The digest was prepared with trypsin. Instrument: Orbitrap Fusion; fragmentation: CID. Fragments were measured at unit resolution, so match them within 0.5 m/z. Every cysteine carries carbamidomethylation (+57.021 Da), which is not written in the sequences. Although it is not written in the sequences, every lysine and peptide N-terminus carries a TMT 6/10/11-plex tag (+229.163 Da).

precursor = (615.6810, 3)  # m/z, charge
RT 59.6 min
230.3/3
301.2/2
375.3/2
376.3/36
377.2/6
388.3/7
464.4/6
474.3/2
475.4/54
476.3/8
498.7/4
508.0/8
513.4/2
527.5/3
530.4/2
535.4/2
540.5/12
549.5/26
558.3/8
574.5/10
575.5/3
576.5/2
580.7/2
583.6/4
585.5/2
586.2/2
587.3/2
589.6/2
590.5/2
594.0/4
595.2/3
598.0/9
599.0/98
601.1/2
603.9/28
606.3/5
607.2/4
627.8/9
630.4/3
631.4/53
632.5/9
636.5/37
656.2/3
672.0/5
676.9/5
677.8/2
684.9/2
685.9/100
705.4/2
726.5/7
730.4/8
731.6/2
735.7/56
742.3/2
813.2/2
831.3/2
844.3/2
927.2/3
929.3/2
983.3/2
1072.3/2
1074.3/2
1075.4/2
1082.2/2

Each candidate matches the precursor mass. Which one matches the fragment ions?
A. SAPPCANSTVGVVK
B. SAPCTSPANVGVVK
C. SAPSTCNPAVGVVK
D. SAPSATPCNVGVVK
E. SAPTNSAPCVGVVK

A, peptide SAPPCANSTVGVVK.

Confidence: very high
Ion assignments: y1 (376.3); y1+i (377.2); b2 (388.3); b7(2+) (464.4); y2 (475.4); y2+i (476.3); b8(2+) or y8-H2O(2+) (508.0); b9-H2O(2+) (549.5); b9(2+) (558.3); y3 (574.5); y3+i (575.5); b10-H2O(2+) (599.0); y4 (631.4); b11(2+) (636.5); y11-H2O(2+) (672.0); b12-H2O(2+) (676.9); b12(2+) (685.9); b13-H2O(2+) (726.5); y5 (730.4); b13(2+) (735.7)